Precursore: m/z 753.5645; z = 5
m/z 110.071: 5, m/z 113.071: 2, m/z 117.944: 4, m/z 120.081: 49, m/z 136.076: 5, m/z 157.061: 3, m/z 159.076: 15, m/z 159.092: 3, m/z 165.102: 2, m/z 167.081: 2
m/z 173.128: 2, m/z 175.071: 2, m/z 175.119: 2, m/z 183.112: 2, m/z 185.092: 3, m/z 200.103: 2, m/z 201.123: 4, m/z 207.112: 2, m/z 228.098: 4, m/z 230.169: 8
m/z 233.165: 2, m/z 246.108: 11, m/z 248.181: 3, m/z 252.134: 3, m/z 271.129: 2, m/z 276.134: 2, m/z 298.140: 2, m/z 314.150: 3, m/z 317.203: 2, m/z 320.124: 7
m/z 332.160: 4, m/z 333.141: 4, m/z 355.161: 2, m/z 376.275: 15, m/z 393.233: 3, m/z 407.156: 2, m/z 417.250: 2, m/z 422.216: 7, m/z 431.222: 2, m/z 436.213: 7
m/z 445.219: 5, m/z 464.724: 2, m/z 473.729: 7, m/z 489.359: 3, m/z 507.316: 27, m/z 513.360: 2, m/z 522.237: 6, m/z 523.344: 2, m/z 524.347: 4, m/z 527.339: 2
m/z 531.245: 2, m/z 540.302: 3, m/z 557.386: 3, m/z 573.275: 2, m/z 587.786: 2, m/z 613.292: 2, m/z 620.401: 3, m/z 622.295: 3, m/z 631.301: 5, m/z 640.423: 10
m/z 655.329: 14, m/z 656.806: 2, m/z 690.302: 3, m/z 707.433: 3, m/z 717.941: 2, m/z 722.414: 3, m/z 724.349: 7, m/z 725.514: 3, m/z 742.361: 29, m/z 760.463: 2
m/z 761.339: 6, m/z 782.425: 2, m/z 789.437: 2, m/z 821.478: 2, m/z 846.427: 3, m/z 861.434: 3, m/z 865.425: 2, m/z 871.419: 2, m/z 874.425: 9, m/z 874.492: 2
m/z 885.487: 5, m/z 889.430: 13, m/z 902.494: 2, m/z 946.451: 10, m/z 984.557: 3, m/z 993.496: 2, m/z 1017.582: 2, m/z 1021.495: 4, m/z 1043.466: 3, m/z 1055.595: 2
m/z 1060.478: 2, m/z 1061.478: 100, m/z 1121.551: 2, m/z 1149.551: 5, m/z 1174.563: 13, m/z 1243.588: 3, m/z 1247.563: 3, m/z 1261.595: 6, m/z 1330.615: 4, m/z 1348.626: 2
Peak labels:
- immonium H, 110.071
- immonium F, 120.081
- intact tag, 230.169
- internal PEA, 298.140
- internal PSF-H2O, 314.150
- internal PSF, 332.160
- y1, 376.275
- a3, 436.213
- y2, 507.316
- y3, 620.401
- b5, 690.302
- y4, 707.433
- y17³⁺, 724.349
- b6, 761.339
- y5, 821.478
- a7, 846.427
- b7, 874.425
- a8, 993.496
- b8, 1021.495
- a9, 1121.551
- b9, 1149.551
Peptide candidates: {"FRC(cam)PEALFQPSFLGMESC(cam)GIHETTFNSIMK(tmt)": "90%"}
Elemental formula: C164[13C]4H256N41[15N]O48S4; Bond coverage: 11 of 29; Order not shown by the fragments: F1-E5, P10-L13, G14-F25

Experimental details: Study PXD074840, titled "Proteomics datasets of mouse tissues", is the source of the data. This sample is of Mus musculus origin. The sample: strain: C57BL/6N; sex: male and female mixed in TMT set. Enzyme: trypsin. Acquisition: HCD on Orbitrap Exploris 240.